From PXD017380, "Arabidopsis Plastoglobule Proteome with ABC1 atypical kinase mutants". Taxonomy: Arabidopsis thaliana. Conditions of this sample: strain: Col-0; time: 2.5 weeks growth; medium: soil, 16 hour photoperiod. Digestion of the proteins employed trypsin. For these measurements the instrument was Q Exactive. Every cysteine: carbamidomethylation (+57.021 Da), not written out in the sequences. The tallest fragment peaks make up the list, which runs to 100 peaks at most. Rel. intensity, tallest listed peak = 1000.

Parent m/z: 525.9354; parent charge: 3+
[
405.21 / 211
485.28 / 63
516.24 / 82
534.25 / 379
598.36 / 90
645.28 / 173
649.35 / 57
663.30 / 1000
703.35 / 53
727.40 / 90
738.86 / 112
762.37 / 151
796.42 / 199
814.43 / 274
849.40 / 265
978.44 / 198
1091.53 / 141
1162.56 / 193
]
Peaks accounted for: 405.21: y3 +TER | 534.25: y4 +E | 663.30: y5 +E | 762.37: y6 +V | 849.40: y7 +S | 978.44: y8 +E | 1091.53: y9 +I | 1162.56: y10 +A | 703.35: y12++ +DK | 738.86: y13++ +A | 485.28: b5 | 598.36: b6 +I | 727.40: b7 +E | 814.43: b8 +S | 516.24: y4-H2O | 645.28: y5-H2O | 796.42: b8-H2O
Interpretation: VADKAIESVEETER
Est. probability: 99%
Close rivals: n/a
Modifications: none
Molecular formula: C65H110N18O27
Calculated monoisotopic mass: 1574.7788 Da
Mass error: +3.5 ppm
Bond coverage: 10 of 13
Termini: one end was not made by the enzyme